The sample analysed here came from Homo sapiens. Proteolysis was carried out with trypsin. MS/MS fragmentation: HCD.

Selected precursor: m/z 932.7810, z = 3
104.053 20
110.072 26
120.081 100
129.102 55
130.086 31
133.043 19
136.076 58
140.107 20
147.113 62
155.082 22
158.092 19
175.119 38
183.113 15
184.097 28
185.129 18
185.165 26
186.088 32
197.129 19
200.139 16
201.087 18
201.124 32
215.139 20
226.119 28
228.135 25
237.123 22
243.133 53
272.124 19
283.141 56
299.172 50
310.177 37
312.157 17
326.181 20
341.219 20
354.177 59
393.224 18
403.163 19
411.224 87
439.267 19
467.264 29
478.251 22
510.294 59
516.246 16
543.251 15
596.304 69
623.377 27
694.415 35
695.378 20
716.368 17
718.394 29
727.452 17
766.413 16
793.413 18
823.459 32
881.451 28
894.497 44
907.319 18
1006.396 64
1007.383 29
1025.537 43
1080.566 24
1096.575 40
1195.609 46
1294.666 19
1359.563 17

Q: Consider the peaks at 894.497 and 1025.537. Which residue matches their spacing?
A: The interval measures 131.040 and matches methionine (M), residue mass 131.040.

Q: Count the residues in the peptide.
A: Residue count: 27.

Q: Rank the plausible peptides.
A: NAIEDGC(cam)M(ox)VPGAGAIEVAMAEALVTYK 0.99

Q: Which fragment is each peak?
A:
147.113  y1
310.177  y2
411.224  y3
510.294  y4
623.377  y5
694.415  y6
823.459  y7
894.497  y8
1025.537  y9
1096.575  y10
186.088  b2
299.172  b3
1006.396  b9
1359.563  b14
129.102  y1-H2O
130.086  y1-NH3
158.092  a2
226.119  internal-PGA
272.124  internal-AEA
283.141  internal-PGAG
354.177  internal-PGAGA
403.163  internal-AMAE
467.264  internal-PGAGAI
104.053  imm M
133.043  imm C(cam)
136.076  imm Y